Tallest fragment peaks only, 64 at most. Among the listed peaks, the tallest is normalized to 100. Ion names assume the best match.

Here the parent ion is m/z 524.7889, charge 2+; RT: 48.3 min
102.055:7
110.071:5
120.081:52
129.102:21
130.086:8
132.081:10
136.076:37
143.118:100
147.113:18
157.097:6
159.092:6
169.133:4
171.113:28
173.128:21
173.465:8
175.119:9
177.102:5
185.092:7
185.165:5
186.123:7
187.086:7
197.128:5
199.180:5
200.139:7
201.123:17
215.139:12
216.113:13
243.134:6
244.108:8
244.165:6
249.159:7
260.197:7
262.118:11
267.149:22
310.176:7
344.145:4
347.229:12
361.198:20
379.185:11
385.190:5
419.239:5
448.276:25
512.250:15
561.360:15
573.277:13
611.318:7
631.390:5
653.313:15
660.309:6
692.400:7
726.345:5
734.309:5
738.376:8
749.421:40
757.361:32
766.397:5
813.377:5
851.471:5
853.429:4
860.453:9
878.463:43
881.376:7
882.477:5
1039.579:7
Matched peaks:
mz,ion
102.055,imm E
129.102,y1-H2O
130.086,y1-NH3
143.118,a2
147.113,y1
171.113,b2
260.197,y2
347.229,y3
448.276,y4
561.360,y5
692.400,y6
749.421,y7
860.453,y8-H2O
878.463,y8
Top hit: GLEGMITSIK
Posterior probability: 99%
Elemental formula: C45H81N11O15S
Precursor error: -0.2 ppm
Matched intensity: 40%
Bonds covered: 8 of 9
Neutral mass: 1047.563 Da
Order not fixed by the main ion series: G1-L2

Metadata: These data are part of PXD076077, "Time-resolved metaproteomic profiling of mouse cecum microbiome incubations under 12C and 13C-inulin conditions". The peptides result from digestion with trypsin. Instrument: Orbitrap Fusion, HCD.